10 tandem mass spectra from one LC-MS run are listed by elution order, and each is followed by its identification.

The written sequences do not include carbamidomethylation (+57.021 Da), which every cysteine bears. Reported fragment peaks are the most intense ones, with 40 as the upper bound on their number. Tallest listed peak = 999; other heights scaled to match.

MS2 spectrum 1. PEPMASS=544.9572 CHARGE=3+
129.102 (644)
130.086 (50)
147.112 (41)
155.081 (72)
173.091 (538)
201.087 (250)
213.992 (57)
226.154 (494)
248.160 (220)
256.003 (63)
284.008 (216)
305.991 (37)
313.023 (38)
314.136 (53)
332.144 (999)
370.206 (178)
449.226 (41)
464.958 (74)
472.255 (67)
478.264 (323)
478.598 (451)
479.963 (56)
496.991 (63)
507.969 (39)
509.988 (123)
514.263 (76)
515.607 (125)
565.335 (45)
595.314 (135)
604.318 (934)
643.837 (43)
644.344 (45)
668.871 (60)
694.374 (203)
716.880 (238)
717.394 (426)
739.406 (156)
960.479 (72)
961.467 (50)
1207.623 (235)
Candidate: AEPKPLEEPKHETK, probability 90%
Modified residues: none | Taxon: Homo sapiens | Observed mass: 1631.850 Da
Ions assigned: y1 = 147.11 | y2 = 248.16 | y4 = 514.26 | y6 = 739.41 | y6^2 = 370.21 | y10 = 1207.62 | y10^2 = 604.32 | y12^2 = 716.88 | y12^3 = 478.26 | b2 = 201.09 | y1-H2O = 129.10 | y1-NH3 = 130.09 | y10-H2O^2 = 595.31 | a2 = 173.09 | PKPLE internal = 565.34 | PKPLEE internal = 694.37 | y12^3+i = 478.60

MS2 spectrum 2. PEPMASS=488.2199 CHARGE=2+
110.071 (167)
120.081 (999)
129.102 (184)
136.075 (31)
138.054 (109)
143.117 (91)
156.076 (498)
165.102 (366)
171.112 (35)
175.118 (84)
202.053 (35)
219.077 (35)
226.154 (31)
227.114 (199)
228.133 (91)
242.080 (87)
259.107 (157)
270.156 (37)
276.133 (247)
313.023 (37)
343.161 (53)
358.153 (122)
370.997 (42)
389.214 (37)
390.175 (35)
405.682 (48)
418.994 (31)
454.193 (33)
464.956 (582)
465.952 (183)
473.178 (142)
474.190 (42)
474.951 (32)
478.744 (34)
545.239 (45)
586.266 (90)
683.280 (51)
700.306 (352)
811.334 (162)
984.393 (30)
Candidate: FQNLDMAH, probability 99%
Modified residues: none | Taxon: Homo sapiens | Observed mass: 974.425 Da
Ions assigned: y1 = 156.08 | y2 = 227.11 | y3 = 358.15 | y4 = 473.18 | y5 = 586.27 | y6 = 700.31 | b2 = 276.13 | b3 = 390.18 | y6-NH3 = 683.28 | y7-NH3 = 811.33 | y7-H2O^2 = 405.68 | b2-NH3 = 259.11 | NL internal = 228.13 | NLD internal = 343.16 | H immonium = 110.07 | F immonium = 120.08

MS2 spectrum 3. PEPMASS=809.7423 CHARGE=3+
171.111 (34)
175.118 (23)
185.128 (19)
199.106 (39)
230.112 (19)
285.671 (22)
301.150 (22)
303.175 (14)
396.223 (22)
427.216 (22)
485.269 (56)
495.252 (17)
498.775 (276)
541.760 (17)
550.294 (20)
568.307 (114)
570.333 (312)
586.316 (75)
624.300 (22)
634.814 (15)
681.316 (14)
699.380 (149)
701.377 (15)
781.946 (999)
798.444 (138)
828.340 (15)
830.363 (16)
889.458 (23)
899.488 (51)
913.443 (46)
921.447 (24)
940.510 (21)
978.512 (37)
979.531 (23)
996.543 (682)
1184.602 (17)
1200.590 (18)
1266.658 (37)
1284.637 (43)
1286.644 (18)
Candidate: LATQATPSGLGTEGM[Oxidation]PTVEPGLQR, probability 99%
Modified residues: oxidation on M15 | Taxon: Homo sapiens | Observed mass: 2426.205 Da
Ions assigned: y1 = 175.12 | y2 = 303.18 | y5 = 570.33 | y5^2 = 285.67 | y6 = 699.38 | y7 = 798.44 | y8 = 899.49 | y9 = 996.54 | y9^2 = 498.78 | y11 = 1200.59 | y18^2 = 921.45 | b2 = 185.13 | b5 = 485.27 | b6 = 586.32 | b10 = 940.51 | b14 = 1284.64 | y18-CH4SO^2 = 889.46 | b4-H2O = 396.22 | b6-H2O = 568.31 | GL internal = 171.11 | TP internal = 199.11 | TQ internal = 230.11 | ATQ internal = 301.15 | PTVE internal = 427.22

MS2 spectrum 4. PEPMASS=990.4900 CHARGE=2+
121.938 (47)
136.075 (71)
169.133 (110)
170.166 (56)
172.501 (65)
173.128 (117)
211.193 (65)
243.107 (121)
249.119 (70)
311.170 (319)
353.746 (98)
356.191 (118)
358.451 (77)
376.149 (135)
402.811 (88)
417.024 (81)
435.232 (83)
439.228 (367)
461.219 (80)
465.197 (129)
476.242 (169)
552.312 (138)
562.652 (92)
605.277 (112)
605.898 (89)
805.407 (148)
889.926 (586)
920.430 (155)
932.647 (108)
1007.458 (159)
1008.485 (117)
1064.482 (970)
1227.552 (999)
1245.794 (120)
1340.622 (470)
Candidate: SLPVNQLYGSDSLETAER with an M+1 precursor, probability 90%
Modified residues: none | Taxon: Homo sapiens | Observed mass: 1978.965 Da (M+1 peak)
Ions assigned: y4 = 476.24 | y5 = 605.28 | y7 = 805.41 | y8 = 920.43 | y9 = 1007.46 | y10 = 1064.48 | y11 = 1227.55 | y12 = 1340.62 | y16^2 = 889.93 | a2 = 173.13 | NQ internal = 243.11 | PVN internal = 311.17 | NQL internal = 356.19 | PVNQ internal = 439.23 | PVNQL internal = 552.31 | Y immonium = 136.08

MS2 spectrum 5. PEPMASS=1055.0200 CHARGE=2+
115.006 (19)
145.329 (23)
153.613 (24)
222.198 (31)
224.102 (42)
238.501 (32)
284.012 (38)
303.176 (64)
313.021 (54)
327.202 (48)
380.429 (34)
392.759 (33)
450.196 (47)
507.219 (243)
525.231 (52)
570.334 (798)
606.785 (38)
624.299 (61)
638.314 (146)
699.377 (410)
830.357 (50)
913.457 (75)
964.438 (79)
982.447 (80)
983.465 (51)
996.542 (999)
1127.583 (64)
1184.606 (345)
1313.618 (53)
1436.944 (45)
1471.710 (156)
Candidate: [Gln->pyro-Glu]-QATPSGLGTEGMPTVEPGLQR, probability 90%
Modified residues: cyclisation to pyroglutamate on the N-terminus | Taxon: Homo sapiens | Observed mass: 2108.025 Da
Ions assigned: y2 = 303.18 | y5 = 570.33 | y6 = 699.38 | y9 = 996.54 | y10 = 1127.58 | y11 = 1184.61 | y14 = 1471.71 | y18^2 = 913.46 | b6 = 525.23 | b7 = 638.31 | b11 = 982.45 | b5-H2O = 450.20 | b6-H2O = 507.22 | b11-H2O = 964.44

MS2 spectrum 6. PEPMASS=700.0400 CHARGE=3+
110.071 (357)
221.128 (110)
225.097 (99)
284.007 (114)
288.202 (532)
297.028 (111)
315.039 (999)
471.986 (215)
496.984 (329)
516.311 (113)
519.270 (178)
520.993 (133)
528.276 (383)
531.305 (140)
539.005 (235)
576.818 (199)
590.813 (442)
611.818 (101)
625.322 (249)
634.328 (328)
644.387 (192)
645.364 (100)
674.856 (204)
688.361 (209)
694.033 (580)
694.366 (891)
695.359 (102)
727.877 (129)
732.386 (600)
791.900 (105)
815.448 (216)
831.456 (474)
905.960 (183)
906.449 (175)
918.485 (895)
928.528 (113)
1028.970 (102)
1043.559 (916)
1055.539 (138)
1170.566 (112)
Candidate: RNLFIGNLDHSVSEVELR, probability 99%
Modified residues: none | Taxon: Homo sapiens | Observed mass: 2097.098 Da
Ions assigned: y2 = 288.20 | y4 = 516.31 | y6 = 732.39 | y7 = 831.46 | y8 = 918.49 | y9 = 1055.54 | y9^2 = 528.28 | y10 = 1170.57 | b4 = 531.31 | b5 = 644.39 | b7 = 815.45 | b8 = 928.53 | b9 = 1043.56 | b10^2 = 590.81 | b11^2 = 634.33 | b14^2 = 791.90 | b16^2 = 905.96 | y9-H2O^2 = 519.27 | b11-H2O^2 = 625.32 | b12-H2O^2 = 674.86 | prec-H2O^3 = 694.03 | prec-NH3^3 = 694.37 | HS internal = 225.10 | H immonium = 110.07

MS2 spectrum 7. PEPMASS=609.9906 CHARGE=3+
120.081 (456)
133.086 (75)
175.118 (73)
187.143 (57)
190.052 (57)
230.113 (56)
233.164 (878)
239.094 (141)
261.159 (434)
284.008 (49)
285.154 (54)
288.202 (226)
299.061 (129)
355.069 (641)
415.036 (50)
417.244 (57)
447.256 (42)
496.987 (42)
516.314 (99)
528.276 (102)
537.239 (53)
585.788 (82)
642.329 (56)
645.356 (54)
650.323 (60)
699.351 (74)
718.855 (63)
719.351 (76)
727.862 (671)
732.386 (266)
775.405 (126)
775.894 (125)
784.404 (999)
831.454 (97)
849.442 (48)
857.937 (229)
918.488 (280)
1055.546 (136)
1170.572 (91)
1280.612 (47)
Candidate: LFIGNLDHSVSEVELR, probability 99%
Modified residues: none | Taxon: Homo sapiens | Observed mass: 1826.950 Da
Ions assigned: y1 = 175.12 | y2 = 288.20 | y3 = 417.24 | y4 = 516.31 | y5 = 645.36 | y6 = 732.39 | y7 = 831.45 | y8 = 918.49 | y9 = 1055.55 | y9^2 = 528.28 | y10 = 1170.57 | y10^2 = 585.79 | y11^2 = 642.33 | y12^2 = 699.35 | y13^2 = 727.86 | y14^2 = 784.40 | y15^2 = 857.94 | b2 = 261.16 | y13-H2O^2 = 718.86 | y13-NH3^2 = 719.35 | y14-H2O^2 = 775.41 | y14-NH3^2 = 775.89 | a2 = 233.16 | IGN internal = 285.15 | F immonium = 120.08

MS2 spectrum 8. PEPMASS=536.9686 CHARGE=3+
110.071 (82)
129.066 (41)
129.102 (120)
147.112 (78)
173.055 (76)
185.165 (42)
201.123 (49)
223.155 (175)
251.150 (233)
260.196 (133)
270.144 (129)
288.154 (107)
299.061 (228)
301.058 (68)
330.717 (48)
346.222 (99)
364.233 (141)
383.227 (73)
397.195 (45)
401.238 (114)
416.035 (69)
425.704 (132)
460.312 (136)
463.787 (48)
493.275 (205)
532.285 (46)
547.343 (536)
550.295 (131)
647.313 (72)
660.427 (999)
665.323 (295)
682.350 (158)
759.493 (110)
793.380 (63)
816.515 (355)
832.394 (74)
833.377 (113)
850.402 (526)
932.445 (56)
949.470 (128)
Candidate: HILEGDQGVISSLLK, probability 99%
Modified residues: none | Taxon: Homo sapiens | Observed mass: 1607.884 Da
Ions assigned: y1 = 147.11 | y2 = 260.20 | y4 = 460.31 | y5 = 547.34 | y6 = 660.43 | y6^2 = 330.72 | y7 = 759.49 | y8 = 816.52 | b2 = 251.15 | b3 = 364.23 | b4 = 493.28 | b5 = 550.30 | b6 = 665.32 | b7 = 793.38 | b7^2 = 397.20 | b8 = 850.40 | b8^2 = 425.70 | b9 = 949.47 | y1-H2O = 129.10 | y9-H2O^2 = 463.79 | b3-H2O = 346.22 | b5-H2O = 532.29 | b6-H2O = 647.31 | b8-H2O = 832.39 | b8-NH3 = 833.38 | b9-NH3 = 932.45 | a2 = 223.16 | GD internal = 173.06 | IS internal = 201.12 | ISS-H2O internal = 270.14 | ISS internal = 288.15 | ISSL internal = 401.24 | H immonium = 110.07

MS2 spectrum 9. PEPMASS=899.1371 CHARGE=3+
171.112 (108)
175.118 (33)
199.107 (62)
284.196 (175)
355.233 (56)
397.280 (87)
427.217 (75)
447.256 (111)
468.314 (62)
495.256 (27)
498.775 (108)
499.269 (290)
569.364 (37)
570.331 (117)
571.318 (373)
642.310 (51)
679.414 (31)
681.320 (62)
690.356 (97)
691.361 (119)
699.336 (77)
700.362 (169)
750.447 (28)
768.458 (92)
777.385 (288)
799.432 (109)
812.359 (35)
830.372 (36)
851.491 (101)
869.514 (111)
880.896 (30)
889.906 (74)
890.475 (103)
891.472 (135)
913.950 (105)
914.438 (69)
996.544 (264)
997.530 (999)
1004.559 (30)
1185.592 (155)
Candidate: AVLLATQATPSGLGTEGMPTVEPGLQ[Deamidated]R, probability 99%
Modified residues: deamidation on Q26 | Taxon: Homo sapiens | Observed mass: 2694.389 Da
Ions assigned: y1 = 175.12 | y5 = 571.32 | y6 = 700.36 | y7 = 799.43 | y9 = 997.53 | y9^2 = 499.27 | y11 = 1185.59 | y18^2 = 913.95 | b2 = 171.11 | b3 = 284.20 | b4 = 397.28 | b5 = 468.31 | b6 = 569.36 | b8 = 768.46 | b9 = 869.51 | y13-H2O^2 = 699.34 | b7-H2O = 679.41 | b8-H2O = 750.45 | b9-H2O = 851.49 | TP internal = 199.11 | PTVE internal = 427.22

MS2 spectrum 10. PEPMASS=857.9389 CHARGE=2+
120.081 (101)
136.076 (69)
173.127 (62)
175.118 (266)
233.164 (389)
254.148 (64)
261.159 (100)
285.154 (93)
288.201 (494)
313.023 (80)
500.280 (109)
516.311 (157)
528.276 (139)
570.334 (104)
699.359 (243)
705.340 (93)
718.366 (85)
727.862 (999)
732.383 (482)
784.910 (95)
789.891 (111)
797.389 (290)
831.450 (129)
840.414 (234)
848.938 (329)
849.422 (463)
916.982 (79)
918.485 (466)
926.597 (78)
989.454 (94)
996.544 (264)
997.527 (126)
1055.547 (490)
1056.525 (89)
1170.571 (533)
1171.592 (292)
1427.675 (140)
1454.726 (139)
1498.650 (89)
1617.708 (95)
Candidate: FIGNLDHSVSEVELR, probability 99%
Modified residues: none | Taxon: Homo sapiens | Observed mass: 1713.863 Da
Ions assigned: y1 = 175.12 | y2 = 288.20 | y4 = 516.31 | y6 = 732.38 | y7 = 831.45 | y8 = 918.49 | y9 = 1055.55 | y9^2 = 528.28 | y10 = 1170.57 | y12^2 = 699.36 | y13 = 1454.73 | y13^2 = 727.86 | b2 = 261.16 | b7 = 797.39 | b13 = 1427.68 | b13-H2O^2 = 705.34 | a2 = 233.16 | prec-H2O^2 = 848.94 | prec-NH3^2 = 849.42 | IGN internal = 285.15 | F immonium = 120.08

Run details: The specimen is from Homo sapiens. Fragmented using HCD.